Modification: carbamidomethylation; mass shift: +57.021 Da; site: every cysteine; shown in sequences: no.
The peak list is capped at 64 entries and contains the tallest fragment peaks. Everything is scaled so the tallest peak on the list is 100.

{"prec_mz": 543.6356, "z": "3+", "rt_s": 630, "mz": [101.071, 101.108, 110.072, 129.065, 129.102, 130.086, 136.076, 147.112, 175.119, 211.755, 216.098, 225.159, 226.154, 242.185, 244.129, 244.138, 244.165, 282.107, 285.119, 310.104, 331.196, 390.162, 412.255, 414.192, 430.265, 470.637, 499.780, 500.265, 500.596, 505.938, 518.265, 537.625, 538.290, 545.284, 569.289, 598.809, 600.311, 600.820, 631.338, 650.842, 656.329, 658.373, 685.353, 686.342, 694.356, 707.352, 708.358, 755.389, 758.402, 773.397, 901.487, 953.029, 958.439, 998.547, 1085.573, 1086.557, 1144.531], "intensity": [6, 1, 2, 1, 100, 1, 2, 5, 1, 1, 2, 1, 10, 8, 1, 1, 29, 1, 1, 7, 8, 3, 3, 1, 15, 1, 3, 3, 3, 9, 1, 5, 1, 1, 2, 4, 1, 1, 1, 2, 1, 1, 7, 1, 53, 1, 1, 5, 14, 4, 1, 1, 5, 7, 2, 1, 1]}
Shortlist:
1. LKSSQSPKDIDVSPK (confident)
Modifications: none
Formula: C70H121N19O25
Calculated monoisotopic mass: 1627.8781 Da
Explained intensity: 88%
Bonds covered: 13 of 14
Precursor neutral mass: 1627.885 Da
Residues whose order the peaks leave open: S4-Q5
Peak assignments:
ion	m/z
y1 +K	147.112
y2 +P	244.165
y3 +S	331.196
y4 +V	430.265
y5 +D	545.284
y6 +I	658.373
y7 +D	773.397
y8 +K	901.487
y9 +P	998.547
y9++	499.780
y10 +S	1085.573
y12++ +SQ	650.842
y13++ +S	694.356
y14++ +K	758.402
y14+++	505.938
b2 +LK	242.185
b6	631.338
b11++	600.311
y1-H2O	129.102
y1-NH3	130.086
y2-H2O	226.154
y4-H2O	412.255
y7-H2O	755.389
y11-NH3++	598.809
y13-H2O++	685.353
b2-NH3	225.159
prec-H2O+++	537.625
int(SQ)	216.098
int(KD)	244.129
int(SSQS)	390.162
int(PKDID)	569.289
imm(Q)	101.071
imm(K)	101.108

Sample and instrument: Species: Homo sapiens. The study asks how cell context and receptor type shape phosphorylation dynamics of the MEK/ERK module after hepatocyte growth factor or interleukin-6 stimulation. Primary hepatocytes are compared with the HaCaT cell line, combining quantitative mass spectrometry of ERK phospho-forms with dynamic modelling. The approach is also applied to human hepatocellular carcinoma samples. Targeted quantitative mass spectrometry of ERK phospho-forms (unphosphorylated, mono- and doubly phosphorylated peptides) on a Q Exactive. For digestion, trypsin was used. The data were collected using HCD fragmentation.